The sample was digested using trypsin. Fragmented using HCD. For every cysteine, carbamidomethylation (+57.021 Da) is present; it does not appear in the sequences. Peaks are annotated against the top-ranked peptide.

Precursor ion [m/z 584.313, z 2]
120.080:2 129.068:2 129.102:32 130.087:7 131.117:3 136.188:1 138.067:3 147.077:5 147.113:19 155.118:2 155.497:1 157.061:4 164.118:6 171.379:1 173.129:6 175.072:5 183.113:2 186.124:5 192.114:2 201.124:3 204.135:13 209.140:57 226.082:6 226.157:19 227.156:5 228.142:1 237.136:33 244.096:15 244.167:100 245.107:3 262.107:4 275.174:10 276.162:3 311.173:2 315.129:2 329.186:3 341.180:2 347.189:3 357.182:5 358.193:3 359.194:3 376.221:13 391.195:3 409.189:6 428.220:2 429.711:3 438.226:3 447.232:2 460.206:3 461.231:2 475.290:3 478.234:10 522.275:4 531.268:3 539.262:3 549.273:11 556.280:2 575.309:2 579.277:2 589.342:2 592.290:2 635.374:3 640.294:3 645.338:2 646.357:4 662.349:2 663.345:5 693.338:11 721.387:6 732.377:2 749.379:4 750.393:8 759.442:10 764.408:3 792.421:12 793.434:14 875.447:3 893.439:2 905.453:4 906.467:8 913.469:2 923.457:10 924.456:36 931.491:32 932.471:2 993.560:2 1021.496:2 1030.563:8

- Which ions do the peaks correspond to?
  y1 +K: 147.11
y2 +G: 204.14
y3 +A: 275.17
y4 +T: 376.22
y5 +V: 475.29
y6 +N: 589.34
y7 +G: 646.36
y8 +L: 759.44
y10 +GD: 931.49
y11 +V: 1030.56
b2 +HV: 237.14
b4 +GD: 409.19
b5 +L: 522.28
b7 +GN: 693.34
b9²⁺ +VT: 447.23
y1-H2O: 129.10
y1-NH3: 130.09
y2-H2O: 186.12
y4-NH3: 359.19
y10-H2O: 913.47
b9-H2O: 875.45
b9-H2O²⁺: 438.23
a2: 209.14
p-H2O²⁺: 575.31
internal VTAG: 329.19

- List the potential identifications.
  HVGDLGNVTAGK (secure, 99%)